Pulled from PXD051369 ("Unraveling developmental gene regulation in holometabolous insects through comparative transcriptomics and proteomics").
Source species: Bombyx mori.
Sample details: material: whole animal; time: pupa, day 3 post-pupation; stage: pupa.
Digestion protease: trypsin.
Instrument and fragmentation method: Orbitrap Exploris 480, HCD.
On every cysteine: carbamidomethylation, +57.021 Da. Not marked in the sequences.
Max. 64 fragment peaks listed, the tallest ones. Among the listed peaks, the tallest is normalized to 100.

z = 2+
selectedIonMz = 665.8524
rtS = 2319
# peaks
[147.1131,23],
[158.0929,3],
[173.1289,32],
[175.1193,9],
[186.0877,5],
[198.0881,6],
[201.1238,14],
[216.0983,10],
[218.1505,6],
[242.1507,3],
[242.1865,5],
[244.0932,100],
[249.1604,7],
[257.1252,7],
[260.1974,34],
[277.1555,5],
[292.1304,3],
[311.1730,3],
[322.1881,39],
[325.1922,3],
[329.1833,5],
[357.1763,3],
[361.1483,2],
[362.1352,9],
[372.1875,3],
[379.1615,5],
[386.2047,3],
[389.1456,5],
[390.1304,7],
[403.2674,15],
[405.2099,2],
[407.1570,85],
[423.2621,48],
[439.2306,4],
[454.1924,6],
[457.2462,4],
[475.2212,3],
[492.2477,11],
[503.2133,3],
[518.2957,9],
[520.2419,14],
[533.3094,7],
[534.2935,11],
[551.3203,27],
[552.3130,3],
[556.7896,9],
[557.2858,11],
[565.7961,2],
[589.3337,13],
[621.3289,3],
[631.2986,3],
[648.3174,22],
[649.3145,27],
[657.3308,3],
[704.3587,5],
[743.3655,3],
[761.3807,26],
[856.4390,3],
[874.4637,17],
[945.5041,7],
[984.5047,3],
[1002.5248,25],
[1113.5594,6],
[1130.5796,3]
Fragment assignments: y1 at 147.1131 | y2 at 218.1505 | y4 at 403.2674 | y5 at 518.2957 | y6 at 589.3337 | y7 at 704.3587 | y8 at 761.3807 | y9 at 874.4637 | y10 at 945.5041 | y11 at 1002.5248 | y12 at 1130.5796 | y12++ at 565.7961 | b2 at 201.1238 | b3 at 329.1833 | b4 at 386.2047 | b5 at 457.2462 | b12 at 1113.5594 | b12++ at 557.2858 | y8-H2O at 743.3655 | y8-H2O++ at 372.1875 | y12-H2O++ at 556.7896 | b3-H2O at 311.1730 | b5-H2O at 439.2306 | b6-H2O at 552.3130 | a2 at 173.1289 | internal-GAL at 242.1507 | internal-GDA at 244.0932 | internal-QGA at 257.1252 | internal-ALGD at 357.1763
Possible peptides:
1. SLQGALGDAN[Deamidated]GKAK, very strong
Mods: deamidation on N10 | Formula: C55H95N17O21 | Calculated monoisotopic mass: 1329.6888 Da | Share of listed intensity explained: 45% | Bonds covered: 11 of 13 | From protein: Apolipophorin-III (692632, A0A8R2R2W4) | Protein's organism: Bombyx mori